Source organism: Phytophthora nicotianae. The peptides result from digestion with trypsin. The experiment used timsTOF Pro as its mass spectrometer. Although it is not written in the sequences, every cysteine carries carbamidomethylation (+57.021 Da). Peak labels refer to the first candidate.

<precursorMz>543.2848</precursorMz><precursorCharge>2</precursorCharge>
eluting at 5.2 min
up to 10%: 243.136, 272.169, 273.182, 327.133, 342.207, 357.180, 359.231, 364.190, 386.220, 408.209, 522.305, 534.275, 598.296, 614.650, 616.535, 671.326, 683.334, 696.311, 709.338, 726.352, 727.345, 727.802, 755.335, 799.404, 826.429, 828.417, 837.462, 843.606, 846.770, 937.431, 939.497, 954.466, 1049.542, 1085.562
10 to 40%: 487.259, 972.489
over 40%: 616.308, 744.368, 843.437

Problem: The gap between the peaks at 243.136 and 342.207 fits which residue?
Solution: The observed gap, 99.071, agrees with the residue mass of valine (V), 99.068.

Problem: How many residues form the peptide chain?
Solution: 9 residues.

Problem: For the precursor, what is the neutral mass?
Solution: 1084.555 Da, i.e. (m/z − 1.00728) × 2.

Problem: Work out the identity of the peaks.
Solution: 272.169 is y2 +PR, 386.220 is y3 +N, 487.259 is y4 +T, 616.308 is y5 +E, 744.368 is y6 +Q, 843.437 is y7 +V, 972.489 is y8 +E, 243.136 is b2 +LE, 342.207 is b3 +V, 598.296 is y5-H2O, 726.352 is y6-H2O, 727.345 is y6-NH3, 954.466 is y8-H2O, 683.334 is b6-NH3, 534.275 is prec-H2O++, 1085.562 is prec, 357.180 is internal EVQ

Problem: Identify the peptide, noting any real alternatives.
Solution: LEVQETNPR - 0.99

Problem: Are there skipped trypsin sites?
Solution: None present.

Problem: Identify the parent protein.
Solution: Selenoprotein F (L915_14911, W2G8E6), residues 141 to 149 (shared; other genes: 3).

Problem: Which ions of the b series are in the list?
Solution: b2 and b3.